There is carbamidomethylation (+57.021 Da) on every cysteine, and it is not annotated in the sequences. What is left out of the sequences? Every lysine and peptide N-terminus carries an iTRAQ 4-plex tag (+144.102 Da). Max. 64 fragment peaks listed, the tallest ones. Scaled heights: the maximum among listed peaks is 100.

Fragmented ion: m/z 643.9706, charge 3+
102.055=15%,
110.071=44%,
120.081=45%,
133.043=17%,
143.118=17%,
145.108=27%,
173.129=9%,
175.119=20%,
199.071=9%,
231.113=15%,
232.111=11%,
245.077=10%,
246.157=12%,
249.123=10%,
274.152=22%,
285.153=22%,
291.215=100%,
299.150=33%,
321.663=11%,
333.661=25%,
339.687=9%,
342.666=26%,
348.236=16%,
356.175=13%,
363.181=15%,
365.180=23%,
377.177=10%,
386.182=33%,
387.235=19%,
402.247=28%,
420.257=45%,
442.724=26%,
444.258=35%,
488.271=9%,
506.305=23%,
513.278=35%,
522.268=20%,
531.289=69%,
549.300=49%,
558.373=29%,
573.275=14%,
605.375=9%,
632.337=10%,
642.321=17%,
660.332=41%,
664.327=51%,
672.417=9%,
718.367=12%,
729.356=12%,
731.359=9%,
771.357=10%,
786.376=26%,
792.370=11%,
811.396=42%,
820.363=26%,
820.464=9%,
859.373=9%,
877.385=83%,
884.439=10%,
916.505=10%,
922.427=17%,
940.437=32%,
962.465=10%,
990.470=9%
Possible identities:
1. ELGSECGIEFDEEK (confident, 99%)
Modified residues: only the fixed ones
Theoretical neutral mass: 1928.8917 Da
Error: -0.9 ppm
Bonds covered: 13 of 13
Protein match: Dolichyl-diphosphooligosaccharide--protein glycosyltransferase 48 kDa subunit (Ddost, O54734)
Taxon: Mus musculus
Observed mass: 1928.890 Da
Residues whose order the peaks leave open: none
Matched peaks: imm(E) (102.055), imm(F) (120.081), imm(C(cam)) (133.043), cleaved tag (145.108), internal-DE (245.077), a1 (246.157), b1 (274.152), y1 (291.215), b2 (387.235), y2-H2O (402.247), y2 (420.257), b3 (444.258), b4-H2O (513.278), b4 (531.289), y3 (549.300), a5 (632.337), b5-H2O (642.321), b5 (660.332), y4 (664.327), a6 (792.370), y5 (811.396), b6 (820.363), b7-H2O (859.373), b7 (877.385), y6-H2O (922.427), y6 (940.437), b8 (990.470)

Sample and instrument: The sample was prepared from Mus musculus. The sample: material: sperm; itraq mix: Cmtm4 knockout and wild type. Proteins were proteolysed with trypsin. Which instrument? Q Exactive.